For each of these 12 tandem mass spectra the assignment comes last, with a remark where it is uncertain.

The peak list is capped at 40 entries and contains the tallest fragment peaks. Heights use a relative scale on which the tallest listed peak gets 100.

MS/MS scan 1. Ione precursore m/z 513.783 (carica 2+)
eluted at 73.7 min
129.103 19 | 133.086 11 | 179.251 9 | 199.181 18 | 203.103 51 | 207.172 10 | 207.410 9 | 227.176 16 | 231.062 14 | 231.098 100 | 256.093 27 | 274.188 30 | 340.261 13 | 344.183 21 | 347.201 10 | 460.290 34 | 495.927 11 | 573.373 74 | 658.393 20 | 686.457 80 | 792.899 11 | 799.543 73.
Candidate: unknown

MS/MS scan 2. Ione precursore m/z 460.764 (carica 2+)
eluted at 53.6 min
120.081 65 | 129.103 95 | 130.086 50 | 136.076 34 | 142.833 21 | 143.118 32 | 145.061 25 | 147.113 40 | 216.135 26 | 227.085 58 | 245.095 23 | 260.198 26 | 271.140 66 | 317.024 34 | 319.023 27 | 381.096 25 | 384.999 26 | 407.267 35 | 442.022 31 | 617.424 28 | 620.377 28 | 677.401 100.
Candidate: SGVGNVFIK
Probability: 95%
Assignments: 147.113 (y1) | 260.198 (y2) | 407.267 (y3) | 620.377 (y5) | 677.401 (y6) | 145.061 (b2) | 129.103 (y1-H2O) | 130.086 (y1-NH3) | 216.135 (a3) | 271.140 (internal VGN) | 120.081 (immonium F)

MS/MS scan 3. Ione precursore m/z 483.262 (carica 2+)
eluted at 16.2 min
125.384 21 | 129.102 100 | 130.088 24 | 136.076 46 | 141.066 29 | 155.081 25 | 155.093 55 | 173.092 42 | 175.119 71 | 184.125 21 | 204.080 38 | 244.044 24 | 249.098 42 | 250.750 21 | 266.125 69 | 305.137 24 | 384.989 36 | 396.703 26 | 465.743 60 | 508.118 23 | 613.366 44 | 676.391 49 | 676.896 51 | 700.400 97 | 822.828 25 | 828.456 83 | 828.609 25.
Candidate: HQSPEIVR
Probability: 90%
Assignments: 175.119 (y1) | 613.366 (y5) | 700.400 (y6) | 828.456 (y7) | 266.125 (b2) | 249.098 (b2-NH3)

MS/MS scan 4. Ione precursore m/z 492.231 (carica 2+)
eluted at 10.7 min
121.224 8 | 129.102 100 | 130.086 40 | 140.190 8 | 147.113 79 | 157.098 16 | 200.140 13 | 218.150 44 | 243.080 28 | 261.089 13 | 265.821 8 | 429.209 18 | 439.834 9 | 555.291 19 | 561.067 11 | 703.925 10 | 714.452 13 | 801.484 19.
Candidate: unknown

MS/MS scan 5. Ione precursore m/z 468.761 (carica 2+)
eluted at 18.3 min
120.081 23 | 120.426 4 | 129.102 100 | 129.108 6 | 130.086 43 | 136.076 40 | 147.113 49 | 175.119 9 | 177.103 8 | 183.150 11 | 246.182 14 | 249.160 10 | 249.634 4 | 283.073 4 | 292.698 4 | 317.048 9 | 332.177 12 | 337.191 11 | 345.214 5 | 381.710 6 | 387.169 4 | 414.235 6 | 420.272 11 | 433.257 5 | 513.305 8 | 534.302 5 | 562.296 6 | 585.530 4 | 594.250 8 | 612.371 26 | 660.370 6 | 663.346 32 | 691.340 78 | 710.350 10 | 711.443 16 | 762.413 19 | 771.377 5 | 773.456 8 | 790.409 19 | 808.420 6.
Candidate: YLREEVK
Probability: 90%
Assignments: 147.113 (y1) | 246.182 (y2) | 660.370 (y5) | 773.456 (y6) | 433.257 (b3) | 562.296 (b4) | 691.340 (b5) | 790.409 (b6) | 129.102 (y1-H2O) | 130.086 (y1-NH3) | 249.160 (a2) | 534.302 (a4) | 663.346 (a5) | 762.413 (a6) | 136.076 (immonium Y)

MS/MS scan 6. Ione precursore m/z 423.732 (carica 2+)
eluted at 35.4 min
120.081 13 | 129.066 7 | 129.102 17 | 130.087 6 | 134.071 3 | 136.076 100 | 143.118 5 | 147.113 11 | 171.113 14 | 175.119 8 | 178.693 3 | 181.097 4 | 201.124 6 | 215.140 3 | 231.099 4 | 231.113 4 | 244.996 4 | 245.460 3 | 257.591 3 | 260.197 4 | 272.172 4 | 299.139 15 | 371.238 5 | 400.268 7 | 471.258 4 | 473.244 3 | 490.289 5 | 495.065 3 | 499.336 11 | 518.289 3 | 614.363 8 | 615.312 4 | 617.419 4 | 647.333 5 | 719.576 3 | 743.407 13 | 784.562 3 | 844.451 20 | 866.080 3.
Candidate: VTQEEIK
Probability: 60%
Assignments: 147.113 (y1) | 260.197 (y2) | 518.289 (y4) | 201.124 (b2) | 129.102 (y1-H2O) | 130.087 (y1-NH3)

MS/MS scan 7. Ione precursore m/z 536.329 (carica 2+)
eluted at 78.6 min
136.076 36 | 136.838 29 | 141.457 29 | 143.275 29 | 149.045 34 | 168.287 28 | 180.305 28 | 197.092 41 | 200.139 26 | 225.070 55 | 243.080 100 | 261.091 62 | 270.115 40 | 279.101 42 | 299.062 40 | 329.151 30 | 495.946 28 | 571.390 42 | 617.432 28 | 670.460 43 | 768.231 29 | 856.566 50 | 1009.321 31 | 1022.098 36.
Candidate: NTSVVVALLR
Probability: 80%
Assignments: 571.390 (y5) | 670.460 (y6) | 856.566 (y8)

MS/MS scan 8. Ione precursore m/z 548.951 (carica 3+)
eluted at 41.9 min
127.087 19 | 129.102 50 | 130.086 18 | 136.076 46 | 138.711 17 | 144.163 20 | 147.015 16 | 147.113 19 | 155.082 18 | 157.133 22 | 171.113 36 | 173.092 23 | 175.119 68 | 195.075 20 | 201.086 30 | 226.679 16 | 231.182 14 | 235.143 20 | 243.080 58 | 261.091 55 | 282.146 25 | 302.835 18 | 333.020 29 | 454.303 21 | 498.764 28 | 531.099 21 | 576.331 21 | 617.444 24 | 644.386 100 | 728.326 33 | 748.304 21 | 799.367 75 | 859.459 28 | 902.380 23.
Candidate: no reliable match

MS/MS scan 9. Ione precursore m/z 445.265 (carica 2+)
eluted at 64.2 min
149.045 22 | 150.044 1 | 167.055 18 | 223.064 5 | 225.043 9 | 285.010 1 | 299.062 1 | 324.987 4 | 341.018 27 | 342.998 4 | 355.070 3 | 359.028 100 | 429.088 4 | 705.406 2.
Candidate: LAGVFLGGR
Probability: 60%
Assignments: 705.406 (y7)

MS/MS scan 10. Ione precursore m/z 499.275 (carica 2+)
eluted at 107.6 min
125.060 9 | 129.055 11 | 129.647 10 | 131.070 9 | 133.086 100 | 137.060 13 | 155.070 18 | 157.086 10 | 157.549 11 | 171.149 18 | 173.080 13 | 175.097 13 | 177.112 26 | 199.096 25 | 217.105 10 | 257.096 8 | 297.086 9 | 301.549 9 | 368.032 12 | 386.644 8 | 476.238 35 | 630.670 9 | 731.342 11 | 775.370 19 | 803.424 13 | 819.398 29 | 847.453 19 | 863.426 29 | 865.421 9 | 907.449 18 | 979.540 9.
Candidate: no peptide assigned

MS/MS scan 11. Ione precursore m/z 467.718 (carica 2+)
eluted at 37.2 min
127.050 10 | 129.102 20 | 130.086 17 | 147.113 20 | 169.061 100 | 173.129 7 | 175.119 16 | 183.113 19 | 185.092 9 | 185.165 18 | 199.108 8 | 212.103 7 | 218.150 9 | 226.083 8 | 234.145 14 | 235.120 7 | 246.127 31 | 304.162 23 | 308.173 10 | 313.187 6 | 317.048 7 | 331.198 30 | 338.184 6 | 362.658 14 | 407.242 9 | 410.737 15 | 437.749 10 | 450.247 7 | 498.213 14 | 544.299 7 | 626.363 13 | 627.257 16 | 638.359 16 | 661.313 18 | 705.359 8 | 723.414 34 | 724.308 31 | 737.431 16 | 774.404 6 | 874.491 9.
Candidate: C[Carbamidomethyl]IELDER
Probability: 70%
Assignments: 175.119 (y1) | 304.162 (y2) | 661.313 (y5) | 774.404 (y6) | 246.127 (a2)

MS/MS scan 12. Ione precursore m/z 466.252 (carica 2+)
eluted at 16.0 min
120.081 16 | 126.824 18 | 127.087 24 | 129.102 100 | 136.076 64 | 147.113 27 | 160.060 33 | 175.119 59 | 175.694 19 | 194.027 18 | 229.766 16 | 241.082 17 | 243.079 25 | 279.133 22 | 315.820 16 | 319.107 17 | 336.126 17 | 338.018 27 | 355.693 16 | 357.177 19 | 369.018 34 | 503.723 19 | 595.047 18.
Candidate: unknown

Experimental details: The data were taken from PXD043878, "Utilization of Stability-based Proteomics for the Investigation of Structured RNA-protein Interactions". Species of origin: Homo sapiens. Sample conditions: strain: LNCaP; material: nuclear lysate. The enzyme used for digestion was trypsin. Mass spectrometer: Orbitrap Exploris 480. Fragmentation method: HCD.